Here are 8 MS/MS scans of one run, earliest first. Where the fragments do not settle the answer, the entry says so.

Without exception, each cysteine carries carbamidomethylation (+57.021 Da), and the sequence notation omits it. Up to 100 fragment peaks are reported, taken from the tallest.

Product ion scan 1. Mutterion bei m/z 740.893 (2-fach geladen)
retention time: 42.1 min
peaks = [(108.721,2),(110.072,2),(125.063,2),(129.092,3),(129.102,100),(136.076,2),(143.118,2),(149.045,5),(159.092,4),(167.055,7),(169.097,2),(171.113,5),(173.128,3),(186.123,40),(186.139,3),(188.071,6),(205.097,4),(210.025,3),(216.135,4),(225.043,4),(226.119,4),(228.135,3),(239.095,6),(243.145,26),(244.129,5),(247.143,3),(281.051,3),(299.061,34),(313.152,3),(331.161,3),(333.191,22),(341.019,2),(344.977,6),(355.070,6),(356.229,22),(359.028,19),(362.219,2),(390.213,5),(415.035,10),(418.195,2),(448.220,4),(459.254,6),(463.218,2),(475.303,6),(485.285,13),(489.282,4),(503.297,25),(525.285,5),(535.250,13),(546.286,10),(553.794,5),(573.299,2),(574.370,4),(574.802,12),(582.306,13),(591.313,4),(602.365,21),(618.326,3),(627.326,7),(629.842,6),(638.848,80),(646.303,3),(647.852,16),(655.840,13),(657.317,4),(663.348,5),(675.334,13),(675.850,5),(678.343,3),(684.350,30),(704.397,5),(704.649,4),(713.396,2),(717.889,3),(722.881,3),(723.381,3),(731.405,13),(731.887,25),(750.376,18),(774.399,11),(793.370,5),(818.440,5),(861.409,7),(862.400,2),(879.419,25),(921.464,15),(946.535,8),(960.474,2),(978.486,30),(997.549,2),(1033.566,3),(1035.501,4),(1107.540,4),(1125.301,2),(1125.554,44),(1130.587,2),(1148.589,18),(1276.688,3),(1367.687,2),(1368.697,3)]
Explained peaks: a2 143.118, immonium W 159.092, b2 171.113, internal GK 186.123, y1 205.097, internal SK 216.135, b3 228.135, internal GGK 243.145, internal DK 244.129, internal FV 247.143, internal KSD-H2O 313.152, internal KSD 331.161, y2 333.191, b4 356.229, internal GGKF 390.213, internal SKSD 418.195, y3 448.220, internal KSDK 459.254, internal FVES 463.218, a5 475.303, b5-H2O 485.285, b5 503.297, y4 535.250, a6 574.370, b11^2 574.802, b6 602.365, y10-H2O^2 618.326, y10^2 627.326, b12-H2O^2 629.842, b12^2 638.848, y11^2 655.840, y5 663.348, y12^2 684.350, b7-H2O 713.396, b7 731.405, p-H2O^2 731.887, y6 750.376, b8 818.440, y7-H2O 861.409, y7-NH3 862.400, y7 879.419, b9 946.535, y8-H2O 960.474, y8 978.486, b10 1033.566, y9-H2O 1107.540, y9 1125.554, b11-H2O 1130.587, b11 1148.589, b12 1276.688, y12 1367.687, y12 iso1 1368.697
Peptide candidates:
1. IGGKFVESKSDKW (99%)
Calculated mass: 1479.7722 Da
Neutral mass: 1479.771 Da

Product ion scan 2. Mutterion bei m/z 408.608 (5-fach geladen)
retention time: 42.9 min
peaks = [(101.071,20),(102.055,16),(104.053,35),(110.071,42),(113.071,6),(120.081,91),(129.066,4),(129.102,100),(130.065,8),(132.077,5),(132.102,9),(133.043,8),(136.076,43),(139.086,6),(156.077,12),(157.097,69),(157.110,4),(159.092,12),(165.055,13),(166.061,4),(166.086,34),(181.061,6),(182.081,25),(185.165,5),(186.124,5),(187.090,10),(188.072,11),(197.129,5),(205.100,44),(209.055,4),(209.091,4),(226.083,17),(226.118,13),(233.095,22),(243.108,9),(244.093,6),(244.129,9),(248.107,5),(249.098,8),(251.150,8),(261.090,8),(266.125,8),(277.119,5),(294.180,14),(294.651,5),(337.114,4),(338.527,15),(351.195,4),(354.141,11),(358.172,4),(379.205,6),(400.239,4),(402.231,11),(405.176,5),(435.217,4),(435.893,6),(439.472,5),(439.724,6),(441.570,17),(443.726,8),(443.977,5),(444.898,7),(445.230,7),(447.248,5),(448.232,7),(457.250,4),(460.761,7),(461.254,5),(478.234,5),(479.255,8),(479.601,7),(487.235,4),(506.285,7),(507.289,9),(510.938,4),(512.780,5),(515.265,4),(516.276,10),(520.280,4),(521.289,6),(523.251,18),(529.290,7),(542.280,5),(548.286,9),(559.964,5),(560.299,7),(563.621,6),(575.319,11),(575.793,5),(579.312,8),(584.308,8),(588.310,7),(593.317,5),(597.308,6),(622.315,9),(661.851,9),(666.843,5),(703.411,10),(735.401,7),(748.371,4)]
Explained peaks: immonium Q 101.071, immonium E 102.055, immonium M 104.053, immonium H 110.071, immonium F 120.081, y1 166.086, a2 205.100, b2 233.095, y2 294.180, internal NDK 358.172, internal QIH 379.205, y11^3 441.570, y8^2 460.761, y9-H2O^2 520.280, y4 523.251, y9^2 529.290, y14^3 559.964, y14^3 iso1 560.299, y10-H2O^2 584.308, y10^2 593.317, y5 622.315, y11^2 661.851, y6 735.401
Peptide candidates:
1. TMENQIHQHGKLVNDKF (99%)
Calculated mass: 2038.0054 Da
Neutral mass: 2038.004 Da

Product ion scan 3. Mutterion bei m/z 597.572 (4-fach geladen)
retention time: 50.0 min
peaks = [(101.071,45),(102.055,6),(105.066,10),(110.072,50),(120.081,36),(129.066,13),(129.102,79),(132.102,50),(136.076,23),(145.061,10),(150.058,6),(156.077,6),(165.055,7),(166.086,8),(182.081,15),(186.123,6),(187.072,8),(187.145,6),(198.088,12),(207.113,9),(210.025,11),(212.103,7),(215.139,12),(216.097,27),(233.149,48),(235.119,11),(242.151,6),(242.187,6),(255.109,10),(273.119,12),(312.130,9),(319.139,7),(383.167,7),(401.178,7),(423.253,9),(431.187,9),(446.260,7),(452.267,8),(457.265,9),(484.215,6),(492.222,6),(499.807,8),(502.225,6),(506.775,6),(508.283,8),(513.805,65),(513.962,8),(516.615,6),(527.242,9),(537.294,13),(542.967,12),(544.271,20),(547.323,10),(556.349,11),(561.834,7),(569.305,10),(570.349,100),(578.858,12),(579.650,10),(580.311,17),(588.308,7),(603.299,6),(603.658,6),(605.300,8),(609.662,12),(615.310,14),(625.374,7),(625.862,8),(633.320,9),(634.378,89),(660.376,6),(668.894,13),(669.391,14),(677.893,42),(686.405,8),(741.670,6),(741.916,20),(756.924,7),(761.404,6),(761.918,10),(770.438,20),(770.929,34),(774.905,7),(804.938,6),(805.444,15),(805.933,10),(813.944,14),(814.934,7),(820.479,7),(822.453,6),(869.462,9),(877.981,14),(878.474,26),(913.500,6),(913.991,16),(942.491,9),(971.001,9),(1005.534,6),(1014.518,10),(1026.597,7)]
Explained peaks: immonium Q 101.071, immonium E 102.055, b2-H2O^2 120.081, internal AG 129.066, y1 132.102, internal GS 145.061, internal QS-H2O 198.088, y2-H2O 215.139, internal QS 216.097, y2 233.149, internal LQ 242.151, internal SQG-H2O 255.109, internal SQG 273.119, internal QSQG 401.178, b11^3 423.253, b12^3 452.267, b8^2 457.265, b9^2 513.805, b14^3 513.962, b15^3 542.967, y6-H2O 544.271, b10-NH3^2 561.834, b10^2 570.349, y7-H2O 615.310, b5-NH3 625.374, b11-NH3^2 625.862, y7 633.320, b11^2 634.378, b12-H2O^2 668.894, b12-H2O^2 iso1 669.391, b12^2 677.893, b13^2 741.916, b14-NH3^2 761.918, b14^2 770.438, b15-H2O^2 804.938, b15-NH3^2 805.444, b15^2 813.944, b16-NH3^2 869.462, b16^2 877.981, b17^2 913.500, b20-NH3^2 1005.534, b9 1026.597
Peptide candidates:
1. KQRKTAAELLQSQGSQAGGSQTL (99%)
Calculated mass: 2386.2564 Da
Neutral mass: 2386.259 Da

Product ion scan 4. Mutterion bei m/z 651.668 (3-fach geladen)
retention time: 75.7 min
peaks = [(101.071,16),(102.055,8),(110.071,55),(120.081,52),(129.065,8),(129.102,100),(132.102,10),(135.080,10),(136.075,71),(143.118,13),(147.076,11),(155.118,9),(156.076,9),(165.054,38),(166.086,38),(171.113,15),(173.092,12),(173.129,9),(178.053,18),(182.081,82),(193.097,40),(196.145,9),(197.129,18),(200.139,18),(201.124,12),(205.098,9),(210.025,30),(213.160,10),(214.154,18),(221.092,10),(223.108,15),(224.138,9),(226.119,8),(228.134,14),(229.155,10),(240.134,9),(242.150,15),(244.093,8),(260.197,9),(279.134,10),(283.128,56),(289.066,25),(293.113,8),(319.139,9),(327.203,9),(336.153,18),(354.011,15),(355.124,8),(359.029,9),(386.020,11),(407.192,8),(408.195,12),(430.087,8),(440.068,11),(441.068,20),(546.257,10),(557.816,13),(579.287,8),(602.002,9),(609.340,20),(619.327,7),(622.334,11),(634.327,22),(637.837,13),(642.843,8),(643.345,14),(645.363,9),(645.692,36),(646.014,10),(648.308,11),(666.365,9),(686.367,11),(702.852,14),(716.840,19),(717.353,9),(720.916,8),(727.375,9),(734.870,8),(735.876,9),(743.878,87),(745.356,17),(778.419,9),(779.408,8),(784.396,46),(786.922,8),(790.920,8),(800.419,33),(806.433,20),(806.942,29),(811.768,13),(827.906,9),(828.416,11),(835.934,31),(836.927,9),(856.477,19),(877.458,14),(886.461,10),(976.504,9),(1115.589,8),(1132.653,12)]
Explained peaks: immonium Q 101.071, immonium E 102.055, immonium Y 136.075, y1 182.081, b2 200.139, y2 283.128, y3-H2O 336.153, b10^2 557.816, b11^2 622.334, b12^2 686.367, b13-H2O^2 734.870, b13^2 743.878, b7-NH3 784.396, b14^2 800.419, b15^2 835.934, b16-H2O^2 877.458, b16^2 886.461
Peptide candidates:
1. KASETQRSLLEQDLATY (99%)
Calculated mass: 1951.9851 Da
Neutral mass: 1951.982 Da

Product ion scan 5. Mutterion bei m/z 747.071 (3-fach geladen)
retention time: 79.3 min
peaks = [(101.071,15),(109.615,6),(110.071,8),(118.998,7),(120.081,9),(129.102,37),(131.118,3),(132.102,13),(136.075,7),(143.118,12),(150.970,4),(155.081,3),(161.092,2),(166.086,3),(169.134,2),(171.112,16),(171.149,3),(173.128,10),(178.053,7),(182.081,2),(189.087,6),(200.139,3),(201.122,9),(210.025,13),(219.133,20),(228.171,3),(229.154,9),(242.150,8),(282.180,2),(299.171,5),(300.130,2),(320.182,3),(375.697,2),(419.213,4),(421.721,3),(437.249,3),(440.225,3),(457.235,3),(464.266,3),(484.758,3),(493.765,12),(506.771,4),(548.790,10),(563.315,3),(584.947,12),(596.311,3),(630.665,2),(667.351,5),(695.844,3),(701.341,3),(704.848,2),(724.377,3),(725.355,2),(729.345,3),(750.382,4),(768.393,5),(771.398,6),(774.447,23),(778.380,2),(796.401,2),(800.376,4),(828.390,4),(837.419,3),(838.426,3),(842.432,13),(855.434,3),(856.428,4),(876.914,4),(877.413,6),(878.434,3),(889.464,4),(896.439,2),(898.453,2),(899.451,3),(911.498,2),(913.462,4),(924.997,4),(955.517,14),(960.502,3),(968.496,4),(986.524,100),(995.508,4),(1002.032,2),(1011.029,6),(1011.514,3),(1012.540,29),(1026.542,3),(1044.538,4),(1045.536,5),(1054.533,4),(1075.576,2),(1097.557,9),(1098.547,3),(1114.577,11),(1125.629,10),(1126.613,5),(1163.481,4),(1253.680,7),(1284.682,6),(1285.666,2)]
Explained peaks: immonium Q 101.071, y1 132.102, internal IG-CO 143.118, internal TS-CO 161.092, internal IG 171.112, internal TS 189.087, y2-H2O 201.122, y2 219.133, b2 228.171, internal LQ 242.150, internal GLQ 299.171, y3 320.182, b9^2 421.721, internal PDAR 440.225, y10-H2O^2 484.758, y10^2 493.765, b11^2 506.771, y11-H2O^2 548.790, b12^2 563.315, internal PDARGV 596.311, b14-NH3^2 667.351, b15-H2O^2 724.377, b8 771.398, y8 774.447, b9 842.432, y9 889.464, b19^2 924.997, b10 955.517, y10 986.524, b11-NH3 995.508, b21-H2O^2 1002.032, b21^2 1011.029, b11 1012.540, y11-NH3 1097.557, y11 1114.577, b12 1125.629, b13 1253.680, y13 1284.682
Peptide candidates:
1. VKVNSAGDAIGLQPDARGVATSL (99%)
Calculated mass: 2238.1968 Da
Neutral mass: 2238.191 Da

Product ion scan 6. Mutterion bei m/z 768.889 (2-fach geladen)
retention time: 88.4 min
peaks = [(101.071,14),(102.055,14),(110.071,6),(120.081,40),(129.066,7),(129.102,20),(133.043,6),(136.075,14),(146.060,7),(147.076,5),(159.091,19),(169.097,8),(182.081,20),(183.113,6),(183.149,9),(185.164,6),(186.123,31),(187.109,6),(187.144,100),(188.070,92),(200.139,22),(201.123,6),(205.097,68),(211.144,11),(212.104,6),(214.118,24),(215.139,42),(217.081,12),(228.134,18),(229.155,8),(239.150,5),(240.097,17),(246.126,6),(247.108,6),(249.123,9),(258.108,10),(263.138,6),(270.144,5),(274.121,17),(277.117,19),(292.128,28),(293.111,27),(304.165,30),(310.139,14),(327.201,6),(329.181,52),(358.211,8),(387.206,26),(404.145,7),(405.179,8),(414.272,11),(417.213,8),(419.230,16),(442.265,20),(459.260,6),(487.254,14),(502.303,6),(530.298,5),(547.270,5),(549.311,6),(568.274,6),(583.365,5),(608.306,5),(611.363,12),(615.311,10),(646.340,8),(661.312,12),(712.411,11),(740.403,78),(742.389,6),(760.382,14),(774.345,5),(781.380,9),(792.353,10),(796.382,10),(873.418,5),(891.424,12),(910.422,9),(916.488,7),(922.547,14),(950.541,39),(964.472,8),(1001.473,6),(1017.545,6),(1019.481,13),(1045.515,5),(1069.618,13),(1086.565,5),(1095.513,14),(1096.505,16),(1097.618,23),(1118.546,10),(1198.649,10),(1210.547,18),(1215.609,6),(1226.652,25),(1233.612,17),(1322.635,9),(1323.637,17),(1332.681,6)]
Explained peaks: immonium E 102.055, immonium W 159.091, a2 187.144, y1 205.097, b2 215.139, y2 304.165, b3 329.181, a4 414.272, b4 442.265, b11-H2O^2 608.306, p-NH3^2 760.382, b8 916.488, y8 964.472, b9 1017.545, b10-H2O 1086.565, y9 1095.513, b11-H2O 1215.609, b11 1233.612, y11 1322.635, b12 1332.681
Peptide candidates:
1. TINIMNKTTSEVW (99%)
Calculated mass: 1535.7654 Da
Neutral mass: 1535.763 Da

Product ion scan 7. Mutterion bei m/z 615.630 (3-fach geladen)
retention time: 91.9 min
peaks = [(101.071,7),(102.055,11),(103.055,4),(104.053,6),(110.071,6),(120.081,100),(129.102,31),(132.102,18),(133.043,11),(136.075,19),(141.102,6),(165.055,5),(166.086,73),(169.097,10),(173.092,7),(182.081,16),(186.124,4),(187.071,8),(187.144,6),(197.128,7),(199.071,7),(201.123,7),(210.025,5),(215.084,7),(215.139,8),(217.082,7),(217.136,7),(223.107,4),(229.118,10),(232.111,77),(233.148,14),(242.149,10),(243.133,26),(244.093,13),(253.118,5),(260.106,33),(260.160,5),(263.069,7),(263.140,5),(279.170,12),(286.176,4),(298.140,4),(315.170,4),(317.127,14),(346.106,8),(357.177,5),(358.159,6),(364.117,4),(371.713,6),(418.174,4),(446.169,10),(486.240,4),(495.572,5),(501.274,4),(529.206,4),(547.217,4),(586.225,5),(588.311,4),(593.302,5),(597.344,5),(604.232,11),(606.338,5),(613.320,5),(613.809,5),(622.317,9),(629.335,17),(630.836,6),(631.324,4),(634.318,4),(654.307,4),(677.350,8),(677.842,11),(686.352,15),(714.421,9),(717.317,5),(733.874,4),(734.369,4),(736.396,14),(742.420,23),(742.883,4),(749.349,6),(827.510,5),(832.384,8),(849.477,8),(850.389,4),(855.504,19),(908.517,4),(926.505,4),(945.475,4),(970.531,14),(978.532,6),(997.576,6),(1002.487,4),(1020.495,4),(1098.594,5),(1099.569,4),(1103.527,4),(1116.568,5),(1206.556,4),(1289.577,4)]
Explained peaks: immonium E 102.055, immonium M 104.053, immonium F 120.081, a1 133.043, y1 166.086, a2 232.111, b2 260.106, y2 279.170, b3 317.127, internal M[Oxidation]DT-H2O 346.106, internal M[Oxidation]DT 364.117, a4 418.174, b4 446.169, b5-H2O 529.206, b5 547.217, b6-H2O 586.225, b12-H2O^2 593.302, b6 604.232, b7 717.317
Peptide candidates:
1. CVGETGLGKSTLM[Oxidation]DTLF (50%)
2. CVGETGIGKSTLM[Oxidation]DTLF (50%)
Leucine and isoleucine cannot be told apart here.
Neutral mass: 1843.868 Da

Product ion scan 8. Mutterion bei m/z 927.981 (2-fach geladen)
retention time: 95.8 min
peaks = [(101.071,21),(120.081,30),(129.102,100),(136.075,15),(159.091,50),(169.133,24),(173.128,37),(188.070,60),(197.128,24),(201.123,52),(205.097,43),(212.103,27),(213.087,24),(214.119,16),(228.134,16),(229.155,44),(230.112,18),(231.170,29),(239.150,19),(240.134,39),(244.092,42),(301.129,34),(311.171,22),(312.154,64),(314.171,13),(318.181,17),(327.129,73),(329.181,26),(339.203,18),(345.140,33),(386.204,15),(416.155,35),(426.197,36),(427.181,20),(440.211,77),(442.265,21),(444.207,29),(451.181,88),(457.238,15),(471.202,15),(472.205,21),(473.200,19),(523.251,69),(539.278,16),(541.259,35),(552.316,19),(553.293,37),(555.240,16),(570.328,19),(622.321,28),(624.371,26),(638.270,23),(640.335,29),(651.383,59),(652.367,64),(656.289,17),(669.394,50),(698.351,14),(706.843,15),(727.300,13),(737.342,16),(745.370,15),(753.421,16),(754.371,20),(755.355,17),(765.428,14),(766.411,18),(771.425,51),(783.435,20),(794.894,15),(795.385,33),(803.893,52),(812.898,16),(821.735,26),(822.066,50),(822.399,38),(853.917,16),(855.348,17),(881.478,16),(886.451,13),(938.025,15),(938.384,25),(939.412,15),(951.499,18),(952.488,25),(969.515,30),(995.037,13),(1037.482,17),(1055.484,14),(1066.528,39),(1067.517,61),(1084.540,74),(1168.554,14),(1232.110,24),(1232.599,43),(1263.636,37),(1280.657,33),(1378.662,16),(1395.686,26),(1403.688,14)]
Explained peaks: a1 101.071, immonium W 159.091, y2 231.170, b2-H2O 239.150, b2-NH3 240.134, internal KEA-H2O 311.171, internal DPV 312.154, internal EAL 314.171, internal DQT-H2O 327.129, internal KEA 329.181, internal DQT 345.140, b3 386.204, internal NWD 416.155, internal DPVD 427.181, b4-NH3 440.211, y4-H2O 442.265, internal VDQT 444.207, b4 457.238, internal PVDQT 541.259, b5-H2O 552.316, b5-NH3 553.293, b5 570.328, b6-H2O 651.383, b6-NH3 652.367, b6 669.394, b12^2 698.351, y7-H2O 753.421, b7-H2O 765.428, b7-NH3 766.411, y7 771.425, b7 783.435, b14-H2O^2 803.893, b14^2 812.898, b15-NH3^2 853.917, y8 886.451, b8-H2O 951.499, b8-NH3 952.488, b8 969.515, b9-H2O 1066.528, b9-NH3 1067.517, b9 1084.540, y10-H2O 1168.554, b11-NH3 1263.636, b11 1280.657, b12-NH3 1378.662, b12 1395.686
Peptide candidates:
1. QKEALVNWDPVDQTVL (99%)
Calculated mass: 1853.9523 Da
Neutral mass: 1853.947 Da

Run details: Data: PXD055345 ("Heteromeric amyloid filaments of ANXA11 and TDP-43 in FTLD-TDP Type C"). The sample comes from Homo sapiens. Conditions of this sample: material: prefrontal cortex, sarkosyl-insoluble filament extract; clinical group: FTLD-TDP type C; extract: sarkosyl-insoluble, chymotrypsin digest; fraction: 4. Proteins were subjected to digestion with chymotrypsin. Instrument: Q Exactive Plus, HCD.